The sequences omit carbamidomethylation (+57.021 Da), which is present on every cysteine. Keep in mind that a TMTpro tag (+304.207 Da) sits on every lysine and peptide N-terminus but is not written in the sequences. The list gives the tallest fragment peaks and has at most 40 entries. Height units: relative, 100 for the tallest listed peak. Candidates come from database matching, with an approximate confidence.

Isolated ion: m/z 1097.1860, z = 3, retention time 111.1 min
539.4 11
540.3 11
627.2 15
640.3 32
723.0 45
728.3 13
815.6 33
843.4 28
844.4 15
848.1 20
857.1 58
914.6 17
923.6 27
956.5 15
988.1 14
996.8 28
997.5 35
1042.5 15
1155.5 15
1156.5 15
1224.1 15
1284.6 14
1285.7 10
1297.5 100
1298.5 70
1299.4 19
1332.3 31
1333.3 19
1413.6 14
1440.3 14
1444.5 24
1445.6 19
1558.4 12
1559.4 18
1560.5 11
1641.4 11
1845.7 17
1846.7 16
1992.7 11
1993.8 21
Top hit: SFTPASFLEEDTTDFPDELDTSFFAR (high, 99%)
Molecular formula: C143[13C]7H214N30[15N]2O51 | Calculated monoisotopic mass: 3288.5311 Da | Matched intensity: 80% | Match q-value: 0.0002 | From protein: Inactive rhomboid protein 1 (RHBDF1, Q96CC6) | Species: Homo sapiens | Order not fixed by the main ion series: S1-F2, P4-F7, D11-T12, T13-D14, P16-E18, F23-A25
Peaks accounted for: 1297.5 y11, 1298.5 y11 isotope, 857.1 b13-18^2+, 723.0 y12^2+, 815.6 b12^2+, 640.3 b3, 1332.3 b21^2+, 996.8 b15^2+, 843.4 y7, 923.6 b14^2+, 1444.5 y12, 1445.6 y12 isotope, 1845.7 b14, 914.6 b14-18^2+, 1846.7 b14 isotope, 1042.5 b7, 627.2 y5, 1155.5 b8, 956.5 y8, 1224.1 b19^2+, 844.4 y7 isotope, 1413.6 b10, 988.1 b15-18^2+, 1284.6 b9, 728.3 y6, 1558.4 b25^2+, 540.3 y4, 1992.7 b15, 539.4 b2, 1285.7 b9 isotope

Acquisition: The sample is from Homo sapiens. Conditions of this sample: material: retina (macular punch inferior to fovea); mixed in multiplex: post-mortem interval 12 h and 18 h, 7 donors; fraction: high pH fraction 24% acetonitrile. Enzyme: trypsin. These are CID spectra acquired on Orbitrap Eclipse. The fragment scans are low resolution (about ±0.5 m/z).